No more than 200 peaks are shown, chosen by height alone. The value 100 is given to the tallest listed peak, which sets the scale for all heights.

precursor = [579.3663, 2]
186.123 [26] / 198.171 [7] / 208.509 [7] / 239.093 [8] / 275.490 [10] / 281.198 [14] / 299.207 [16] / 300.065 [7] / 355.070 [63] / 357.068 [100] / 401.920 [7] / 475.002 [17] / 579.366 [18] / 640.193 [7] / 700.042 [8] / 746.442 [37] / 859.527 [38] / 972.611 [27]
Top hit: GKLLTGIVASAK (confidence 90%)
Mods: none | Chemical formula: C52H96N14O15 | Monoisotopic mass: 1156.7180 Da | Precursor mass error: +0.1 ppm | Matched intensity: 42% | Backbone bonds with an ion: 3 of 11 | Precursor neutral mass: 1156.718 Da | Order not shown by the fragments: G1-K2, T5-K12
Marked peaks: 186.123 b2, 281.198 b3-H2O, 299.207 b3, 579.366 parent 2+, 746.442 y8, 859.527 y9, 972.611 y10

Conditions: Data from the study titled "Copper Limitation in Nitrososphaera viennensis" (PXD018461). Sample organism: Nitrososphaera viennensis EN76. The sample: strain: EN76; material: cells; treatment: copper limitation (TETA chelator); time: 13 days; extract: TRIzol protein extract. For digestion, trypsin was used. The instrument in this experiment was Q Exactive Plus. Fragment m/z values are singly charged equivalents where a charge could be assigned, and as recorded otherwise.